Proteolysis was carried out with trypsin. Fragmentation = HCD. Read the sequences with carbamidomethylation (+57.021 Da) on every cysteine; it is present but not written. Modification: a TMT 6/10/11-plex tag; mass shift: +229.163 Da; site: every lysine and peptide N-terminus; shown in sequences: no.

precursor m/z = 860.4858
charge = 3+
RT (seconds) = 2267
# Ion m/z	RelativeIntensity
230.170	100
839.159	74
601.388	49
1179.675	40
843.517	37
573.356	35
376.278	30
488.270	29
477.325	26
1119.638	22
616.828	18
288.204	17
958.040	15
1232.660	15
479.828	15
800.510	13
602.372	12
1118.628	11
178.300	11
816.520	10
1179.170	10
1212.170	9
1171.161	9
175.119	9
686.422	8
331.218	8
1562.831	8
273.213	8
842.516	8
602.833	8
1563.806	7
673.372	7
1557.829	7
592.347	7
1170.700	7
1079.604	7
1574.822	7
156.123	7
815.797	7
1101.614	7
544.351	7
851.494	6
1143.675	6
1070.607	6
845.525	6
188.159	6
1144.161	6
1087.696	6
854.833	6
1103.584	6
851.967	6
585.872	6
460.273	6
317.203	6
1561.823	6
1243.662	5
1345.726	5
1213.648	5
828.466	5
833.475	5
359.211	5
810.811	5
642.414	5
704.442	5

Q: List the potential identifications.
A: EKEEEELM[Oxidation]EKPQK (high)

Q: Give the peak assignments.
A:
  376.278 y1+
  601.388 y3+
  479.828 y4++
  1087.696 y5+
  544.351 y5++
  359.211 b1+
  845.525 b3+
  1103.584 b5+
  1232.660 b6+
  616.828 b6++
  1345.726 b7+
  673.372 b7++
  331.218 a1+
  839.159 p-CH4SO+++
  230.170 whole tag

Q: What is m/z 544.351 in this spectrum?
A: Peak at m/z 544.351, assigned y5++: the last 5 residues (EKPQK), charge 2+.

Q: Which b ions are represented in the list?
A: b1, b3, b5, b6 and b7.

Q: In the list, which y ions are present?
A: y1, y3, y4 and y5.